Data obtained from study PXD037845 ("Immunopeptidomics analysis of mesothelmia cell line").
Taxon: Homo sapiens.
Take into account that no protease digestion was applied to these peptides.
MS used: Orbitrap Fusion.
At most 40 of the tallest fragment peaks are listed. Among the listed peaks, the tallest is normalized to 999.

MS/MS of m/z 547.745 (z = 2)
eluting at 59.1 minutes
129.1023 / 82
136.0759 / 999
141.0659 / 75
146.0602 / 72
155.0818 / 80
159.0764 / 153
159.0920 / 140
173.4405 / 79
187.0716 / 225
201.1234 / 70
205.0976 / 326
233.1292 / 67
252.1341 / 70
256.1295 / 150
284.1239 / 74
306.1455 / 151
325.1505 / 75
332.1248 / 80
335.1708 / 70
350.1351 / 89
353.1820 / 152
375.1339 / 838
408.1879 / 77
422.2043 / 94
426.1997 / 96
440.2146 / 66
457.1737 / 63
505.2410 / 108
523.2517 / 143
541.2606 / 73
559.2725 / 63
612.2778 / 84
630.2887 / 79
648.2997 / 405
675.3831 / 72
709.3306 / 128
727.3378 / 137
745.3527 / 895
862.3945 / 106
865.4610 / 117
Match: GEYPPGTSTW (99%)
Elemental formula: C50H67N11O17
Calculated mass: 1093.4716 Da
Share of listed intensity explained: 62%
Cleavages seen: 5 of 9
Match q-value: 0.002
Protein match: CCR4-NOT transcription complex subunit 7 (CNOT7, Q9UIV1)
Protein positions: 86-95
Species: Homo sapiens
Fragment ions:
205.0976  y1
306.1455  y2
648.2997  y6
745.3527  y7
187.0716  b2
350.1351  b3
630.2887  y6-H2O
727.3378  y7-H2O
332.1248  b3-H2O
159.0764  a2
155.0818  int(PG)
252.1341  int(PPG)
256.1295  int(PGT)
353.1820  int(PPGT)
440.2146  int(PPGTS)
541.2606  int(PPGTST)
136.0759  Y immonium
159.0920  W immonium